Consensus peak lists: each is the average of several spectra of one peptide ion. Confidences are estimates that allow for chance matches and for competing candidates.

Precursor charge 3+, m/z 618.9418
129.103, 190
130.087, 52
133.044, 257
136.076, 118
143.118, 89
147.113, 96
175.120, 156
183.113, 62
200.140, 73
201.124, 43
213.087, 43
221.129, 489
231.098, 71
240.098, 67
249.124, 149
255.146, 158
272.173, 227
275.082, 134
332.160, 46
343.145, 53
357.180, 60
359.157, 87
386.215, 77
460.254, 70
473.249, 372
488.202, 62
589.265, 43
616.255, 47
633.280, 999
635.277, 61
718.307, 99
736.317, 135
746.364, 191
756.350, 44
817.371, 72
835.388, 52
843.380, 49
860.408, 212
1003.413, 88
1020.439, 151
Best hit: TFTEQEVC[Carbamidomethyl]NIC[Carbamidomethyl]SNPR, 0.99
Modified residues: carbamidomethylation on C8 and carbamidomethylation on C11 | Organism: Escherichia coli
Matched peaks: 133.044 (C(cam) immonium) | 175.120 (y_1) | 213.087 (int. TE-H2O) | 221.129 (a_2) | 231.098 (int. TE) | 249.124 (b_2) | 255.146 (y_2-NH3) | 272.173 (y_2) | 275.082 (int. C[Carbamidomethyl]N) | 332.160 (b_3-H2O) | 357.180 (int. QEV) | 359.157 (int. TEQ) | 386.215 (y_3) | 473.249 (y_4) | 488.202 (int. TEQE) | 589.265 (b_5-H2O) | 616.255 (y_5-NH3) | 633.280 (y_5) | 718.307 (b_6-H2O) | 736.317 (b_6) | 746.364 (y_6) | 817.371 (b_7-H2O) | 835.388 (b_7) | 843.380 (y_7-NH3) | 860.408 (y_7) | 1003.413 (y_8-NH3) | 1020.439 (y_8)

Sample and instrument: The sample originates from Escherichia coli. Ions fragmented via HCD.